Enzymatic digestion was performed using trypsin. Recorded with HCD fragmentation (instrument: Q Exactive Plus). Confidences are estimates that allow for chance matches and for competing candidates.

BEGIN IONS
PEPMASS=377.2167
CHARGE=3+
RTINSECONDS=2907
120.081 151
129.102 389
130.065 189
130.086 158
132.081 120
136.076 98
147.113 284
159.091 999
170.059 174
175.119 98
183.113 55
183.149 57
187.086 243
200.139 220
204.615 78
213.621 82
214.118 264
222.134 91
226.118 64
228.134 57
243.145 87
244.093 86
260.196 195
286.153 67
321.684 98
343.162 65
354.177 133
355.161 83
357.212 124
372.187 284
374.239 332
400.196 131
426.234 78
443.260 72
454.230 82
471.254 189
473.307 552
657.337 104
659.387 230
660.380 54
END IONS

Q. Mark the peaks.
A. 147.11 y1, 260.20 y2, 374.24 y3, 473.31 y4, 659.39 y5, 243.15 b2, 372.19 b3, 471.25 b4, 657.34 b5, 129.10 y1-H2O, 130.09 y1-NH3, 357.21 y3-NH3, 321.68 y5-NH3++, 226.12 b2-NH3, 354.18 b3-H2O, 355.16 b3-NH3, 454.23 b4-NH3, 443.26 a4, 200.14 internal NI-CO, 214.12 internal VN, 228.13 internal NI, 244.09 internal NE, 286.15 internal VW, 343.16 internal NEV, 400.20 internal WVN, 159.09 Imm-W

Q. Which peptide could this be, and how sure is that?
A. KNEVWVNIK
Confidence in the match: 99%